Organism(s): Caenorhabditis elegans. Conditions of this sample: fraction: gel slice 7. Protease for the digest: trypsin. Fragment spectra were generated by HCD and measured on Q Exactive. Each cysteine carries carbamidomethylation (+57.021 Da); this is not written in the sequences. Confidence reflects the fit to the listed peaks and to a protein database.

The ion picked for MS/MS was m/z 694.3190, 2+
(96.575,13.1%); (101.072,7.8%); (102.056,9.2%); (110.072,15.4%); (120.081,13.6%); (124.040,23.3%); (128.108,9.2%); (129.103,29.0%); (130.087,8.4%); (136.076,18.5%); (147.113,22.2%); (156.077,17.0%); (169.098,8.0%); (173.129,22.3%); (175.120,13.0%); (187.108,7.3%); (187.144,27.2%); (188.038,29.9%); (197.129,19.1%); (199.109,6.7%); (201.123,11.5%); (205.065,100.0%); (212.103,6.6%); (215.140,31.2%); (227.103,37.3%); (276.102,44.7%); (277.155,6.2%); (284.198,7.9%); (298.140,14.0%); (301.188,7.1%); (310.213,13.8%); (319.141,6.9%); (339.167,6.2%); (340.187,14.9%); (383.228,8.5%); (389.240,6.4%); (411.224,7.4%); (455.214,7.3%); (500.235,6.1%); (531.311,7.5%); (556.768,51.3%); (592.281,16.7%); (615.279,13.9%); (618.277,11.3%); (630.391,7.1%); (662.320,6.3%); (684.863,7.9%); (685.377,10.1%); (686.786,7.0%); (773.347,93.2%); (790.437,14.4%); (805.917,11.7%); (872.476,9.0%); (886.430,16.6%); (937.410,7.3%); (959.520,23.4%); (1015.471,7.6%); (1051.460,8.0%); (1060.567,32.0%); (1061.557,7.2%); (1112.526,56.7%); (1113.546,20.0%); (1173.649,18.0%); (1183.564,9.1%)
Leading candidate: GM(+15.99)APELPEDLYH - 0.99
Mods: oxidation on M2
Molecular formula: C61H90N14O21S
Calculated monoisotopic mass: 1386.6126 Da
Error: +7.8 ppm
Bond coverage: 7 of 11
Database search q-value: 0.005
Source protein: Small ribosomal subunit protein uS15 (rps-13, P51404)
Residues: 79-90
Organism: Caenorhabditis elegans
Observed mass: 1386.623 Da
Order taken from the database: G1-M2, P7-L10
Ion assignments:
b2 205.07
y6 773.35
y9 1112.53
y9 2+ 556.77
b3 276.10
int(PE) 227.10
imm Y 136.08
y1 156.08
y10 2+ 592.28
y7 886.43
imm H 110.07
int(PEL) 340.19
int(APE) 298.14
b6 615.28
int(PEDLY) 618.28
imm E 102.06
y10 1183.56
int(AP) 169.10
y8 1015.47
int(APEL) 411.22
int(LPED) 455.21
y2 319.14
int(PE-CO) 199.11
b3-CH4SO 212.10
int(LY) 277.16